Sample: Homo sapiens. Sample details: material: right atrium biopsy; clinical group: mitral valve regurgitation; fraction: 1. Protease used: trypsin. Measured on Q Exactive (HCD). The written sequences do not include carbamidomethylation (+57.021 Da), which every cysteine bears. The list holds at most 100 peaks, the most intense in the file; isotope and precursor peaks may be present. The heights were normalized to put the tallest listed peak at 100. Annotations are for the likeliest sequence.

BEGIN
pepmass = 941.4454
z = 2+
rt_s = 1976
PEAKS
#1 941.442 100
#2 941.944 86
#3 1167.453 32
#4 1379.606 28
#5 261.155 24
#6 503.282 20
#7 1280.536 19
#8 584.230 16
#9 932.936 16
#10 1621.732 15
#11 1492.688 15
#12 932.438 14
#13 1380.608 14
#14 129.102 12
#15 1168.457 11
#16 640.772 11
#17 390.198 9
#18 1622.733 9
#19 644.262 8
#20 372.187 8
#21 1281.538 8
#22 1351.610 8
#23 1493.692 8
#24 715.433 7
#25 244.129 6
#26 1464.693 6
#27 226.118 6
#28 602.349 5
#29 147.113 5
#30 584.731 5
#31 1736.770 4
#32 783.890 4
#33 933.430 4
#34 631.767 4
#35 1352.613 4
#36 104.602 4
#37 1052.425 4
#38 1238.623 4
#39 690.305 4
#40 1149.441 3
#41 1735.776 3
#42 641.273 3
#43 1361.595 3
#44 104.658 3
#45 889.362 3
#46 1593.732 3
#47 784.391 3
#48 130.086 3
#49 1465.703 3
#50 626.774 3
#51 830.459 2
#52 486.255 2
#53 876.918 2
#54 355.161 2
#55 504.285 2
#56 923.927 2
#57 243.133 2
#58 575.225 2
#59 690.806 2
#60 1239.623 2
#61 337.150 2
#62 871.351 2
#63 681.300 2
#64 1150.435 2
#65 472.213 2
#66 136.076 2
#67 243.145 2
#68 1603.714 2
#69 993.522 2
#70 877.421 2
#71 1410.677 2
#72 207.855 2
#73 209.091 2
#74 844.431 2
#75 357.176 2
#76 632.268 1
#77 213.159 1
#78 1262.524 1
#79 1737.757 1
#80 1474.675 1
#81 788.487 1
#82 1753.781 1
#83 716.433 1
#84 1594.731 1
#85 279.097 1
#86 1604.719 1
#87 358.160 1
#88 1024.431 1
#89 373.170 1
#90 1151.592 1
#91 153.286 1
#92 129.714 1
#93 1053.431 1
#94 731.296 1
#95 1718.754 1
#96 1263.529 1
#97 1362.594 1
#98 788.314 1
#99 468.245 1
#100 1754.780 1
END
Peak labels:
y1 +K 147.11
y2 +N 261.16
y3 +E 390.20
y4 +L 503.28
y5 +V 602.35
y6 +L 715.43
y7 +D 830.46
y8 +Y 993.52
y10 +GT 1151.59
y11 +S 1238.62
y13 +GD 1410.68
y14(2+) +R 783.89
y16(2+) +AD 876.92
b4 472.21
b6 +GD 644.26
b7 +S 731.30
b8 +G 788.31
b9 +T 889.36
b10 +Y 1052.43
b11 +D 1167.45
b11(2+) 584.23
b12 +L 1280.54
b12(2+) 640.77
b13 +V 1379.61
b13(2+) 690.31
b14 +L 1492.69
b15 +E 1621.73
b16 +N 1735.78
y1-H2O 129.10
y1-NH3 130.09
y2-H2O 243.15
y2-NH3 244.13
y3-H2O 372.19
y3-NH3 373.17
y4-NH3 486.26
b9-H2O 871.35
b11-H2O 1149.44
b11-H2O(2+) 575.23
b12-H2O 1262.52
b12-H2O(2+) 631.77
b13-H2O 1361.60
b13-H2O(2+) 681.30
b14-H2O 1474.68
b15-H2O 1603.71
b16-NH3 1718.75
a10 1024.43
a13 1351.61
a14 1464.69
a15 1593.73
precursor-H2O(2+) 932.44
precursor(2+) 941.44
LV internal 213.16
LE internal 243.13
YD internal 279.10
LEN internal 357.18
imm Y 136.08
y4 13C 504.29
b11(2+) 13C 584.73
b12-H2O(2+) 13C 632.27
b12(2+) 13C 641.27
b13(2+) 13C 690.81
y6 13C 716.43
y14(2+) 13C 784.39
y16(2+) 13C 877.42
precursor-H2O(2+) 13C 932.94
precursor-H2O(2+) 13C2 933.43
precursor(2+) 13C 941.94
b10 13C 1053.43
b11-H2O 13C 1150.44
b11 13C 1168.46
y11 13C 1239.62
b12-H2O 13C 1263.53
b12 13C 1281.54
a13 13C 1352.61
b13-H2O 13C 1362.59
b13 13C 1380.61
a14 13C 1465.70
b14 13C 1493.69
a15 13C 1594.73
b15-H2O 13C 1604.72
b15 13C 1622.73
b16 13C 1736.77
Best match: EADRGDSGTYDLVLENK [confident, 99%]
Molecular formula: C78H124N22O32; Bonds covered: 14 of 16; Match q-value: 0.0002; Source protein: Titin (TTN, Q8WZ42); Species: Homo sapiens; Order not fixed by the main ion series: A2-D3, G5-D6